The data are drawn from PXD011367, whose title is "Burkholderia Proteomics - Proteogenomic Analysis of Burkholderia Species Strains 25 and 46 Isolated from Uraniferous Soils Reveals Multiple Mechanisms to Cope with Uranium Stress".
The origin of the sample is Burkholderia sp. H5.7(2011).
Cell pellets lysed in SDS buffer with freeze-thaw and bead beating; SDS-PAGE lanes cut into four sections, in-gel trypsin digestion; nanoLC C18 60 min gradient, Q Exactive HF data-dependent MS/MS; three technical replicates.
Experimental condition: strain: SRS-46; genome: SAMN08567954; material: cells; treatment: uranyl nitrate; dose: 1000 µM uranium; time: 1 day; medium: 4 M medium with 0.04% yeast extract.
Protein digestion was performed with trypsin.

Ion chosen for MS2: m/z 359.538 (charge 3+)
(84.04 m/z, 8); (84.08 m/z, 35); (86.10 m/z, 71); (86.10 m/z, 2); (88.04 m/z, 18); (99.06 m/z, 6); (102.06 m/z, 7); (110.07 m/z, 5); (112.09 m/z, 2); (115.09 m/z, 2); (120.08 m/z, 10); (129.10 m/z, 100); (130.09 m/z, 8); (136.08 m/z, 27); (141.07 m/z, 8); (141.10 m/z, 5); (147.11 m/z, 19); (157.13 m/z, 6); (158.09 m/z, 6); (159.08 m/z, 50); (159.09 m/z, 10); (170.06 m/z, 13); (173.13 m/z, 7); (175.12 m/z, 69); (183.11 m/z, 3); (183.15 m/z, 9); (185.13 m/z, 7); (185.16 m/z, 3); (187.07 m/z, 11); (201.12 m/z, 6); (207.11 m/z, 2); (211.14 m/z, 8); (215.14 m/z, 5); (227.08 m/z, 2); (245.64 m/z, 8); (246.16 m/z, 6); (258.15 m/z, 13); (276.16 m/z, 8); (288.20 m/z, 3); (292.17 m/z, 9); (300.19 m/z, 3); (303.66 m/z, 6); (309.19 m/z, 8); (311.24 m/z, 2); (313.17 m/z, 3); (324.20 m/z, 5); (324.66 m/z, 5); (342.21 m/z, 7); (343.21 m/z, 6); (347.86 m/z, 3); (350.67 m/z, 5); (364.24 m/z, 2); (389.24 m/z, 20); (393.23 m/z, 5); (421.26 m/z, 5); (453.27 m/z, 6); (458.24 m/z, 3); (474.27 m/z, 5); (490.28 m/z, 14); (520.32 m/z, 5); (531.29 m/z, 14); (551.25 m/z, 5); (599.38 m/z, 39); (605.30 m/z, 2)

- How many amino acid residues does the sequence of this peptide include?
  9 residues.

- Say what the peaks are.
  84.04 imm(E-H2O), 84.08 imm(K-NH3), 86.10 imm(L/I), 88.04 a1, 102.06 imm(E), 129.10 y1-H2O, 130.09 y1-NH3, 136.08 imm(Y), 147.11 y1, 159.08 a2, 187.07 b2, 258.15 y2-H2O, 276.16 y2, 300.19 y5++, 364.24 y6++, 389.24 y3, 453.27 int(PILE), 599.38 y5

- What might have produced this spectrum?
  - DAYKPILEK (99%)

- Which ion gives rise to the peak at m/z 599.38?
  It is y5 at m/z 599.38: the last 5 residues (PILEK), charge 1+.